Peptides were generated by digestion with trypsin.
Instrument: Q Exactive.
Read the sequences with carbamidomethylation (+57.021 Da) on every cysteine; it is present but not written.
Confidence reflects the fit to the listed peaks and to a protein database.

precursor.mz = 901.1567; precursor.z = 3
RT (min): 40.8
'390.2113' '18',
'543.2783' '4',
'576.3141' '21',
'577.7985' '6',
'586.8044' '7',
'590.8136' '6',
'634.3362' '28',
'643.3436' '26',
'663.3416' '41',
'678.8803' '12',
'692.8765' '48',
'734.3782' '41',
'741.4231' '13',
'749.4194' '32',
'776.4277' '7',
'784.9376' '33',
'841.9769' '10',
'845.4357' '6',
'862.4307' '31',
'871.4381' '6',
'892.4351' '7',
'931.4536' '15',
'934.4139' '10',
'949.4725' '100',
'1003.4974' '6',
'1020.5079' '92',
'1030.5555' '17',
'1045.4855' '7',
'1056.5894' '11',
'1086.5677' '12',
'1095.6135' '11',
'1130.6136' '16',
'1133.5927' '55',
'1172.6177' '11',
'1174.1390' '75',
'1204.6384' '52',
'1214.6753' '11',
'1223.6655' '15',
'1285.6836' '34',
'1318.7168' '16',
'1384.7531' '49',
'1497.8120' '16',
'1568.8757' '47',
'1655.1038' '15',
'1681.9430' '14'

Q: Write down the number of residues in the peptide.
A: The peptide has 27 residues.

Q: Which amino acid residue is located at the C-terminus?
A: Arginine, i.e. R.

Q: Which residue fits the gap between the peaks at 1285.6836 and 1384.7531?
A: They sit 99.0695 apart, and that matches valine (V) (residue mass 99.0684).

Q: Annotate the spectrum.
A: 390.2113 = y(3), 543.2783 = b(11)++, 576.3141 = y(5), 577.7985 = b(12)-H2O++, 586.8044 = b(12)++, 634.3362 = b(13)-H2O++, 643.3436 = b(13)++, 663.3416 = y(6), 692.8765 = b(14)++, 734.3782 = y(7), 749.4194 = b(15)++, 776.4277 = b(16)-NH3++, 784.9376 = b(16)++, 862.4307 = y(8), 931.4536 = y(9)-H2O, 949.4725 = y(9), 1003.4974 = y(10)-NH3, 1020.5079 = y(10), 1086.5677 = y(21)-NH3++, 1130.6136 = y(22)++, 1133.5927 = y(11), 1174.1390 = y(23)++, 1204.6384 = y(12), 1214.6753 = y(24)-H2O++, 1223.6655 = y(24)++, 1285.6836 = b(13), 1384.7531 = b(14), 1497.8120 = b(15), 1568.8757 = b(16), 1681.9430 = b(17)

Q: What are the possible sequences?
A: SPAVSATESRVSLVLALASQASSVSQR - secure

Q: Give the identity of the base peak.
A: The annotation at m/z 949.4725 is y(9), which stands for the last 9 residues (SQASSVSQR), charge 1+.

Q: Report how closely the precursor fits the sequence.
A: The error is +2.8 ppm relative to the theoretical m/z of 901.1542.

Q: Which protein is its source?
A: Heme-binding-like protein At3g10130, chloroplastic (At3g10130, Q9SR77), residues 54 to 80 (not unique: other genes encoding it, 2).

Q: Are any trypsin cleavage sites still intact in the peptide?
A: The chain stayed uncut after R10, which makes 1.